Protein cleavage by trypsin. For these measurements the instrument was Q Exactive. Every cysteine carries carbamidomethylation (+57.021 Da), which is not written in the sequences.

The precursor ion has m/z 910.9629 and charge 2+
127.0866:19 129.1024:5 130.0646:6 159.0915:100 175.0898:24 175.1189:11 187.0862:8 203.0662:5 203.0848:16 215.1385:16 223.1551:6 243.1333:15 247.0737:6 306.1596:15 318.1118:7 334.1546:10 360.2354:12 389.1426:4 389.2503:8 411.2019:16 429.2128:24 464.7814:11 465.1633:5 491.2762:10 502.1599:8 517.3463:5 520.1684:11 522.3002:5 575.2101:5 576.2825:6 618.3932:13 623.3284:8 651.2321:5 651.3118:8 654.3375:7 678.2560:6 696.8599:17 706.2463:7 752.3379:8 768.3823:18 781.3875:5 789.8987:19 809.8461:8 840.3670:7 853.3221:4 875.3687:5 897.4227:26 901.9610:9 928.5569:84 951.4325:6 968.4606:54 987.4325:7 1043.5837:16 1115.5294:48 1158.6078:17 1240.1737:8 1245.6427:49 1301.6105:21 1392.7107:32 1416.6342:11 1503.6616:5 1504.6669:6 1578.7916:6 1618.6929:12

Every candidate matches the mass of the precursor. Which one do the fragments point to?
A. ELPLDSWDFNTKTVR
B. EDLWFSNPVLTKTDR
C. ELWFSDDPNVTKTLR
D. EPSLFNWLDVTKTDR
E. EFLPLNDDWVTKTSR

Which one? C, ELWFSDDPNVTKTLR.

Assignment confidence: almost certain
Fragment matches: 159.0915 -> imm. W, 175.1189 -> y1, 203.0662 -> internal SD, 215.1385 -> a2, 243.1333 -> b2, 306.1596 -> internal WF-CO, 334.1546 -> internal WF, 389.2503 -> y3, 411.2019 -> b3-H2O, 429.2128 -> b3, 464.7814 -> y8^2, 465.1633 -> internal FSDD, 517.3463 -> y4, 522.3002 -> y9^2, 576.2825 -> b4, 618.3932 -> y5, 623.3284 -> y11^2, 696.8599 -> y12^2, 781.3875 -> y13-NH3^2, 789.8987 -> y13^2, 901.9610 -> precursor-H2O^2, 928.5569 -> y8, 1043.5837 -> y9, 1158.6078 -> y10, 1245.6427 -> y11, 1392.7107 -> y12, 1578.7916 -> y13
Probable second peptide in the scan: AMDSDWFAENYMGRK [z=2] - 203.0848 -> b2, 318.1118 -> b3, 360.2354 -> y3, 491.2762 -> y4, 520.1684 -> b5, 654.3375 -> y5, 706.2463 -> b6, 768.3823 -> y6, 853.3221 -> b7, 897.4227 -> y7, 968.4606 -> y8, 1115.5294 -> y9, 1301.6105 -> y10, 1416.6342 -> y11, 1503.6616 -> y12, 1618.6929 -> y13